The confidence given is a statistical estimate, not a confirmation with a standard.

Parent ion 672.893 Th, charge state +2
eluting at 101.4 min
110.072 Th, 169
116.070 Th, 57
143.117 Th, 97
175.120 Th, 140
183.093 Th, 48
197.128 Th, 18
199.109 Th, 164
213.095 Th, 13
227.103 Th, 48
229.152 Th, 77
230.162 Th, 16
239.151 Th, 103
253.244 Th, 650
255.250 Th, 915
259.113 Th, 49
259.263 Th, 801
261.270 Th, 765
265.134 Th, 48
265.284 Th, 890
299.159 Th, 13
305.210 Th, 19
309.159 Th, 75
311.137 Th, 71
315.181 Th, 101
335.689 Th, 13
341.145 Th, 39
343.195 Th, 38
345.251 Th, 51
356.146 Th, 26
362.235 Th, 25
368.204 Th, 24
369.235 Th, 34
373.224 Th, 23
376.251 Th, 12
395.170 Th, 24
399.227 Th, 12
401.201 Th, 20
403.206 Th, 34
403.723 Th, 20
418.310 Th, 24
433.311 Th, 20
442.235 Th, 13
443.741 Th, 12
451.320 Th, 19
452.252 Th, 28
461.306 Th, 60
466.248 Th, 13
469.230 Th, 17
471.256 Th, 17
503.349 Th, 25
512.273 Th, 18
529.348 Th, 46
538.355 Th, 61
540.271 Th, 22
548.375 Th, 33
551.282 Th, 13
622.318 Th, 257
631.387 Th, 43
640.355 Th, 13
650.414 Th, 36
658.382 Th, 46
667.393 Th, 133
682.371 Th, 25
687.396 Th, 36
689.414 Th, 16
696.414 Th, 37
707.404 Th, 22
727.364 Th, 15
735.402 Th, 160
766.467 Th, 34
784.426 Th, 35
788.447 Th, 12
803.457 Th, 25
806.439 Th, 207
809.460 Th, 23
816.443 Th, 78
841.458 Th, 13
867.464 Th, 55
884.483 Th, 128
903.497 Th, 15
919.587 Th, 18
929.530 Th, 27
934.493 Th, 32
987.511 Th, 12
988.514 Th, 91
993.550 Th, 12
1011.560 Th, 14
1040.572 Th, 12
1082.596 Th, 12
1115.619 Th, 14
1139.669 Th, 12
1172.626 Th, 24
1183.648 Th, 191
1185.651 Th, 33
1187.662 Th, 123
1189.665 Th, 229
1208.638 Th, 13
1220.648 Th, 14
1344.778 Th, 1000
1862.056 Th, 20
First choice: (+304.21)-GVPEELAGLR, probable, 90%
Calculated monoisotopic mass: 1343.7734 Da
Matched intensity: 18%
Cleavages seen: 6 of 9
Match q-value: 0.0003
Fragment assignments: y1+ = 175.120, b1+ = 362.235, a2+ = 433.311, b2+ = 461.306, y5+ = 529.348, y6+ = 658.382, b4+ = 687.396, a5+ = 788.447, b5+ = 816.443, y8-NH3+ = 867.464, y8+ = 884.483, b6+ = 929.530, precursor+ = 1344.778

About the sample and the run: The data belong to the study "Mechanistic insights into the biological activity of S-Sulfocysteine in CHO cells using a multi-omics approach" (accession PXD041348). Source species: Cricetulus griseus. Sample conditions: run type: fraction series; strain: CHO-K1 GS; material: cells; extract: tryptic peptides, high pH reversed-phase fraction; fraction: fraction 2. Proteolysis: trypsin. Instrument of acquisition: timsTOF Pro.